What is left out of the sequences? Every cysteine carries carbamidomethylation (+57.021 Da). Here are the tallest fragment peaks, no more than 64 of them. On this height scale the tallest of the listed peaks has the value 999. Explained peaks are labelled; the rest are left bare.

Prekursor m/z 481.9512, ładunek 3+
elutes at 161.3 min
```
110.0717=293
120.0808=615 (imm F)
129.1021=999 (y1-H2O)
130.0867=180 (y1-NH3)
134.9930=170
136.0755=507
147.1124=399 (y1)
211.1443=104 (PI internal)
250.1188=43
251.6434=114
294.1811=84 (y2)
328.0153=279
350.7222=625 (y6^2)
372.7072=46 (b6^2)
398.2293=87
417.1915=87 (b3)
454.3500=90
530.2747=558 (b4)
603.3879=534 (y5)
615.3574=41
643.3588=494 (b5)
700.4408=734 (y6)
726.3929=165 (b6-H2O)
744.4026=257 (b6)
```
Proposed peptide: MREILTPPIVFK 99%
Modified residues: none
Calculated monoisotopic mass: 1442.8319 Da
Precursor mass error: -0.1 ppm
Intensity explained: 78%
Cleavages seen: 7 of 11
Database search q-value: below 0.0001
From protein: Arsenic resistance transcriptional regulator ArsR1 (arsR1, Q88LK1)
Taxon: Pseudomonas putida
Neutral mass: 1442.832 Da
Stretches of unproven order: M1-E3, P8-V10

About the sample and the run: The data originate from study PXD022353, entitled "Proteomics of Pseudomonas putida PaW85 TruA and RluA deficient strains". Taxon: Pseudomonas putida KT2440. The sample: strain: PaW85 (KT2440 isogenic); material: whole cells; genotype: wild type; medium: M9 glucose + casamino acids; time: mid-log phase. The protein sample was treated with trypsin for digestion. Which instrument? LTQ Orbitrap XL.